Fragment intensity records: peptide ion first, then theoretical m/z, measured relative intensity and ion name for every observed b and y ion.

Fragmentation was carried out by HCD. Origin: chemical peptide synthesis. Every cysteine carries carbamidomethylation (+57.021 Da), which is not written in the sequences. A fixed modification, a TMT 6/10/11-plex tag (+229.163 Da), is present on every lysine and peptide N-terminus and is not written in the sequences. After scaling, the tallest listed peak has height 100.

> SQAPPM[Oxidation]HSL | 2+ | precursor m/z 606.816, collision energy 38
110.071 63 imm. H
132.102 1 y1
219.134 3 y2
317.202 5 b1
356.193 17 y3
445.261 23 b2
497.753 4 b7^2+
516.298 100 b3
541.269 5 b8^2+
600.281 2 y5
613.351 14 b4
697.334 3 y6
710.403 3 b5
857.439 20 b6

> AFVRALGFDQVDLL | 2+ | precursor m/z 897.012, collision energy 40
132.102 2 y1
245.186 4 y2
301.207 9 b1
448.276 10 b2
472.798 3 b7^2+
546.332 4 b8^2+
547.344 8 b3
603.845 100 b9^2+
667.875 26 b10^2+
717.409 5 b11^2+
774.922 35 b12^2+
887.566 2 b6
944.588 1 b7
1091.656 2 b8
1206.683 21 b9
1334.742 4 b10
1548.837 3 b12

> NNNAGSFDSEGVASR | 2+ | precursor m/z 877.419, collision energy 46
175.119 100 y1
262.151 20 y2
333.188 19 y3
344.213 78 b1
432.257 8 y4
458.256 49 b2
489.278 67 y5
572.299 63 b3
618.321 9 y6
643.336 27 b4
700.358 29 b5
705.353 75 y7
787.390 26 b6
820.380 5 y8
934.458 5 b7
967.448 3 y9
1049.485 14 b8
1054.480 2 y10
1111.501 4 y11
1136.517 2 b9
1182.539 3 y12
1265.560 2 b10
1322.581 2 b11

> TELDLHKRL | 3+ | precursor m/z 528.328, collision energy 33
288.203 1 y2
331.218 1 b1
391.764 10 y4^2+
448.306 100 y5^2+
460.260 5 b2
469.761 1 b6^2+
505.819 1 y6^2+
562.361 6 y7^2+
573.345 1 b3
626.882 2 y8^2+
648.390 1 b7^2+
688.371 46 b4
801.456 2 b5

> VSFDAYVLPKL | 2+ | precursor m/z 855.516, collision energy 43
329.239 48 b1
416.271 27 b2
489.360 11 y2
563.339 6 b3
586.413 100 y3
678.366 61 b4
699.497 16 y4
749.403 38 b5
798.565 3 y5
912.466 39 b6
961.628 1 y6
1011.535 18 b7
1032.666 2 y7
1124.619 6 b8

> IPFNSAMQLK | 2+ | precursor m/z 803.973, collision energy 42
343.254 52 b1
376.276 100 y1
440.307 2 b2
489.360 20 y2
587.375 2 b3
617.418 39 y3
701.418 3 b4
748.459 12 y4
788.450 4 b5
819.496 7 y5
859.488 5 b6
906.528 10 y6
1020.571 5 y7
1118.587 3 b8
1167.639 2 y8
1264.692 10 y9

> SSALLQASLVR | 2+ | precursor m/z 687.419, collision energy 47
175.119 100 y1
274.187 11 y2
317.202 24 b1
387.271 4 y3
404.234 34 b2
474.303 7 y4
475.271 71 b3
545.341 6 y5
588.355 98 b4
673.399 4 y6
701.440 29 b5
786.483 4 y7
829.498 10 b6
899.567 1 y8
900.535 6 b7
987.567 1 b8